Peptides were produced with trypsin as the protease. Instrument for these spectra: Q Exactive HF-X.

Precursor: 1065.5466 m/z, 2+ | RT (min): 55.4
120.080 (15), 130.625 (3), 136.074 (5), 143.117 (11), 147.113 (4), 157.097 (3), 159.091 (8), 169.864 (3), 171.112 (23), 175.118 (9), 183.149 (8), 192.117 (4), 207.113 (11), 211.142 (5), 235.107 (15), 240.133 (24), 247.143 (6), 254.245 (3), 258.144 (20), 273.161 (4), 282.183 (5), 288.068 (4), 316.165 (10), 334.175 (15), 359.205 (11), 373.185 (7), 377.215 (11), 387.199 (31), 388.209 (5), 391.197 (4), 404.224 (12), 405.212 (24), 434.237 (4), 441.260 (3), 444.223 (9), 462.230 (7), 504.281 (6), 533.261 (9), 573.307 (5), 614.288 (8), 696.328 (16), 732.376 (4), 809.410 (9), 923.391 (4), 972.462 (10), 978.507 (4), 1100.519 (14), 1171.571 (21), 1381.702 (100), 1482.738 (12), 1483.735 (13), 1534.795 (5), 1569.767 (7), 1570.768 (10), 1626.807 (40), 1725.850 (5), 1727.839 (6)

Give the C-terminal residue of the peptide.
Arginine (R).

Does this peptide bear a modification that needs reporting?
No modification to report.

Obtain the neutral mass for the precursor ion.
2129.079 Da; that is (m/z − 1.00728) times 2.

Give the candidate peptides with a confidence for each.
AVSFVGSTPIAQYIYETGAR
Estimated confidence: high
Alternatives: n/a

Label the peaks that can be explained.
y1 (175.12), y4 (404.22), y5 (533.26), y6 (696.33), y7 (809.41), y8 (972.46), y9 (1100.52), y10 (1171.57), y12 (1381.70), y13 (1482.74), y14 (1569.77), y15 (1626.81), y16 (1725.85), b2 (171.11), b3 (258.14), b4 (405.21), b5 (504.28), b3-H2O (240.13), b4-H2O (387.20), a2 (143.12), a4 (377.22), int. VG (157.10), int. PI-CO (183.15), int. SF-CO (207.11), int. PI (211.14), int. SF (235.11), int. FV (247.14), int. VSF-H2O (316.17), int. VSF (334.18), int. SFVG (391.20), Imm-F (120.08), Imm-Y (136.07), y13 isotope (1483.74), y14 isotope (1570.77)

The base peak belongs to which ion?
The peak at m/z 1381.702 belongs to y12, i.e. the last 12 residues (PIAQYIYETGAR), charge 1+.

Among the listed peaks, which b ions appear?
b2, b3, b4 and b5.